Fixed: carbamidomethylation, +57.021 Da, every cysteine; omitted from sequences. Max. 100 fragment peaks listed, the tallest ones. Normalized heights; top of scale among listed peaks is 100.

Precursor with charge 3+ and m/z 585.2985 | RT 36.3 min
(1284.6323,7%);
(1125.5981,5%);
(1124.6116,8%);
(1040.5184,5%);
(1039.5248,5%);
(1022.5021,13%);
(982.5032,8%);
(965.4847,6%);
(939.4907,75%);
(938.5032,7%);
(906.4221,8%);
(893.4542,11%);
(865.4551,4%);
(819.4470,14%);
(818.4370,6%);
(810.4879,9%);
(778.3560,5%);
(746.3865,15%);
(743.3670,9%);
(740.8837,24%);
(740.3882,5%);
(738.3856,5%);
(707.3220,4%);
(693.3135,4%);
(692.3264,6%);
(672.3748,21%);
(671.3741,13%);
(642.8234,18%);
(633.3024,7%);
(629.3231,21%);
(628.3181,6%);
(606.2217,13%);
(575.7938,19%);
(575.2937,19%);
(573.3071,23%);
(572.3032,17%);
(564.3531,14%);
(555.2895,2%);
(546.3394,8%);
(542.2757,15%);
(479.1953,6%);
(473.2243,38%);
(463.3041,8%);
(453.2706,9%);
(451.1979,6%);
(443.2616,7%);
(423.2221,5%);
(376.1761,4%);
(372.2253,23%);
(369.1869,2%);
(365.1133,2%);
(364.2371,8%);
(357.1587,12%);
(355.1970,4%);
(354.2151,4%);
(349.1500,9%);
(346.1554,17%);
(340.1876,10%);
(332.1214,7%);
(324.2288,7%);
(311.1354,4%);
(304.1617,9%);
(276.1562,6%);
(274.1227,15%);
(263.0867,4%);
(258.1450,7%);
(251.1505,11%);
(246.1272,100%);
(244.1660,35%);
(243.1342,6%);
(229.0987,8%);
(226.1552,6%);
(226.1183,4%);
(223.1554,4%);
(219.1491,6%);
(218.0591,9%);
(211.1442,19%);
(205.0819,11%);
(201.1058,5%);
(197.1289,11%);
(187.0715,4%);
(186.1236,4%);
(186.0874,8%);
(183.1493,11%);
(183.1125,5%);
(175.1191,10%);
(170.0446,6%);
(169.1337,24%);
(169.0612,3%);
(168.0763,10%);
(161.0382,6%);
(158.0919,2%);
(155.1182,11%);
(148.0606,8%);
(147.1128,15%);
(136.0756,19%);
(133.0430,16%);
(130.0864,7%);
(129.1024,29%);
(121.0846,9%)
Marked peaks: y(1) = 175.1191, y(2) = 304.1617, y(5) = 629.3231, y(6) = 743.3670, y(8) = 939.4907, y(10) = 1124.6116, y(11) = 1284.6323, y(11)++ = 642.8234, y(13)++ = 740.8837, b(2) = 274.1227, y(1)-NH3 = 158.0919, a(1) = 133.0430, a(2) = 246.1272, CGK internal = 346.1554, PVC internal = 357.1587, PVCGK internal = 542.2757
Candidate peptides:
#1 CLPVCGKPVNPVEQ[+0.9840]R (99%)
Theoretical neutral mass: 1752.8651 Da; Share of listed intensity explained: 31%; Cleavages seen: 8 of 14; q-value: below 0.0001

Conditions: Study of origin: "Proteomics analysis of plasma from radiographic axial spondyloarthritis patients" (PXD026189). Origin (species): Homo sapiens. The sample: material: depleted plasma; treatment: adalimumab; clinical group: axial spondyloarthritis, non-responder. Proteolysis was carried out with trypsin. The experiment used Q Exactive HF as its mass spectrometer.